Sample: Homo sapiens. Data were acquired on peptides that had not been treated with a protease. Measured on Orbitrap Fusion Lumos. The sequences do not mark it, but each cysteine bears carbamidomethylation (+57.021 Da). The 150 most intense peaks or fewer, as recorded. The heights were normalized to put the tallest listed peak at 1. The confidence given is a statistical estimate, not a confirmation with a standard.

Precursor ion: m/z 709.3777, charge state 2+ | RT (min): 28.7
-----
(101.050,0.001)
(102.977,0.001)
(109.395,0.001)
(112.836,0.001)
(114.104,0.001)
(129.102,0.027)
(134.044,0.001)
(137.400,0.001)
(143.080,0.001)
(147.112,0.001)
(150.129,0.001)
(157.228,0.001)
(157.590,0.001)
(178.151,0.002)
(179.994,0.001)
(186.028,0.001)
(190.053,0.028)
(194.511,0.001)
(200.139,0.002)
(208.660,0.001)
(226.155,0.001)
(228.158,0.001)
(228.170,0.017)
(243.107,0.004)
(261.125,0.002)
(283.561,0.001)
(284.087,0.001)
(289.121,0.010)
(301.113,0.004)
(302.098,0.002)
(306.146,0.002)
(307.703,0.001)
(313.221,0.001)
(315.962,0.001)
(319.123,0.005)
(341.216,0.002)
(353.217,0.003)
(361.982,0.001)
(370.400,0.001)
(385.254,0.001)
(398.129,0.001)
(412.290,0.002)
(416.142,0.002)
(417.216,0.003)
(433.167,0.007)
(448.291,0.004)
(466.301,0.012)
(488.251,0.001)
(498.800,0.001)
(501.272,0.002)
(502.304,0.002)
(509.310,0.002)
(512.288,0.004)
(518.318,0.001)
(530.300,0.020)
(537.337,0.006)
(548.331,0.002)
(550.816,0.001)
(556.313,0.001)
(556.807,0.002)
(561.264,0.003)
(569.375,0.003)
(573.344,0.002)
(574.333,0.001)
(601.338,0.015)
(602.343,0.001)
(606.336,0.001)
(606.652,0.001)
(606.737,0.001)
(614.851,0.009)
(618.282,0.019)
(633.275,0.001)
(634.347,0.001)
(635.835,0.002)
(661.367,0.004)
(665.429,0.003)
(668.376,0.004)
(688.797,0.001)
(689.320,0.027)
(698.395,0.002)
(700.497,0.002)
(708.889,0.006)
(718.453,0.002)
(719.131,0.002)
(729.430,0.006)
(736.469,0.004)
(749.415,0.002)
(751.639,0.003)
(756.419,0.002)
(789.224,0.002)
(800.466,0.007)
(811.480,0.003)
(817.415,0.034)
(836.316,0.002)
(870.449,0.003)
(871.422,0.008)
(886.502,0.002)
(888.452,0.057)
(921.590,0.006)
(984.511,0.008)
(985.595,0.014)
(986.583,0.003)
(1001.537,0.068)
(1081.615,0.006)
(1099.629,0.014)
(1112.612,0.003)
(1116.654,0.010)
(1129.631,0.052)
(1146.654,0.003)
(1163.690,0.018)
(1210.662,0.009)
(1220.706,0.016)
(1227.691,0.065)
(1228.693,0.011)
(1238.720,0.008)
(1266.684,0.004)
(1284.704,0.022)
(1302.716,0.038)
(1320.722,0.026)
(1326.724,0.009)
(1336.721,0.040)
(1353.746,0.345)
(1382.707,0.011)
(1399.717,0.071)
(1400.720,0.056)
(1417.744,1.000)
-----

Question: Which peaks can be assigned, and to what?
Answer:
y1: 134.044
y3: 319.123
y4: 433.167
y5: 561.264
y6: 618.282
y7: 689.320
y8: 817.415
y9: 888.452
y10: 1001.537
y10(2+): 501.272
y11: 1129.631
y12(2+): 614.851
b1: 190.053
b2: 289.121
b3: 417.216
b4: 530.300
b5: 601.338
b6: 729.430
b7: 800.466
b10: 1099.629
b11: 1227.691
b12: 1284.704
y3-H2O: 301.113
y3-NH3: 302.098
y4-NH3: 416.142
y9-H2O: 870.449
y9-NH3: 871.422
y10-NH3: 984.511
y11-NH3: 1112.612
y11-H2O(2+): 556.313
y11-NH3(2+): 556.807
y12-NH3(2+): 606.336
b3-CH4SO: 353.217
b4-CH4SO: 466.301
b4-H2O: 512.288
b5-CH4SO: 537.337
b6-CH4SO: 665.429
b7-CH4SO: 736.469
b9-CH4SO: 921.590
b10-H2O: 1081.615
b11-CH4SO: 1163.690
b11-NH3: 1210.662
b12-CH4SO: 1220.706
b12-NH3(2+): 634.347
a2: 261.125
a4: 502.304
a5: 573.344
prec: 1417.744
internal-KLA: 313.221
internal-KAGK: 385.254
internal-VKLA: 412.290
b5 iso1: 602.343
b11 iso1: 1228.693

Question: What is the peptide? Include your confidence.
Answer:
  [Acetyl]-M[Oxidation]VKLAKAGKNQGD (prob. 99%)